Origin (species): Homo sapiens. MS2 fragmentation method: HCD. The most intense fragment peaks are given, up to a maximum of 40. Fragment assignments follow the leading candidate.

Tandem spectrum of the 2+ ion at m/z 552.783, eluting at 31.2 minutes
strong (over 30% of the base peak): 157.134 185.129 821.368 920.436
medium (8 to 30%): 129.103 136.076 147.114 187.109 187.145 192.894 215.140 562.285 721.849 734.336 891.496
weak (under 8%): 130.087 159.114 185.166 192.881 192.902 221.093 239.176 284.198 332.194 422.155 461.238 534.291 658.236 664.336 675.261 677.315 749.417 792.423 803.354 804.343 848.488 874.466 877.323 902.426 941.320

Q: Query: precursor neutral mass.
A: Result 1103.551 Da; calc: (m/z − 1.00728) × 2.

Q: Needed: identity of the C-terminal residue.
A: Lysine, K.

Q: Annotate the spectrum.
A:
821.37,y8+
185.13,b2+
157.13,a2+
920.44,y9+
734.34,y7+
562.29,y5+
129.10,y1-H2O+
187.11,internal-VS
147.11,y1+
332.19,y3+
159.11,internal-VS-CO
677.32,y6+
284.20,b3+
461.24,y4+
804.34,y8-NH3+
130.09,y1-NH3+
902.43,y9-H2O+
803.35,y8-H2O+

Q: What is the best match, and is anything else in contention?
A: ALVSGDTENAK (confidence 0.99)

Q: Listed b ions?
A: b2 and b3.

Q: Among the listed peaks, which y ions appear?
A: y1, y3, y4, y5, y6, y7, y8 and y9.

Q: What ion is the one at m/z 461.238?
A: The ion observed at m/z 461.238 is y4+. It represents the last 4 residues (ENAK), charge 1+.